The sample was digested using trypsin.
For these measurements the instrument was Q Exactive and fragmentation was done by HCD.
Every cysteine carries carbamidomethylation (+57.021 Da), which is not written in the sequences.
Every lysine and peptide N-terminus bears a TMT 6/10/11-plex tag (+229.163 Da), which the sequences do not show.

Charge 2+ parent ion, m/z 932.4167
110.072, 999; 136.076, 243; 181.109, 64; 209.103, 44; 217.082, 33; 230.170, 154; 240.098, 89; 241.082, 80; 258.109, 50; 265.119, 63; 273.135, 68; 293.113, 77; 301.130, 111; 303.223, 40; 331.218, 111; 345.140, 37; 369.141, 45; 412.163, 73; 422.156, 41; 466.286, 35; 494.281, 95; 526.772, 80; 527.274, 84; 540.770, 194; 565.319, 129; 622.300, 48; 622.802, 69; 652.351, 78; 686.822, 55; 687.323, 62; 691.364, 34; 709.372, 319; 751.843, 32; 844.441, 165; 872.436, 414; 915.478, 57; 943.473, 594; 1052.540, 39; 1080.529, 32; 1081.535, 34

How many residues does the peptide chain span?
14 residues long.

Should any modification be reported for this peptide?
None to report.

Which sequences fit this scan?
1) TYASGYAHYEEQES (prob. 99%)

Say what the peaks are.
110.072 is immonium H; 136.076 is immonium Y; 181.109 is internal-AH-CO; 209.103 is internal-AH; 217.082 is y2-H2O; 230.170 is whole tag; 240.098 is internal-EQ-H2O; 258.109 is internal-EQ; 265.119 is internal-YE-CO; 273.135 is internal-HY-CO; 293.113 is internal-YE; 301.130 is internal-HY; 303.223 is a1; 331.218 is b1; 345.140 is y3-H2O; 422.156 is internal-YEE; 466.286 is a2; 494.281 is b2; 540.770 is b8^2; 565.319 is b3; 622.300 is b9^2; 622.802 is b9^2 13C; 652.351 is b4; 686.822 is b10^2; 687.323 is b10^2 13C; 691.364 is b5-H2O; 709.372 is b5; 844.441 is a6; 872.436 is b6; 915.478 is a7; 943.473 is b7; 1052.540 is a8; 1080.529 is b8; 1081.535 is b8 13C

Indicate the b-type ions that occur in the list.
b1, b2, b3, b4, b5, b6, b7, b8, b9 and b10.

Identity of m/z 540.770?
m/z 540.770 is assigned as b8^2, that is, the first 8 residues (TYASGYAH), charge 2+.

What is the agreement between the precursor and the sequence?
Since the calculated m/z is 932.4154, the error works out to +1.4 ppm.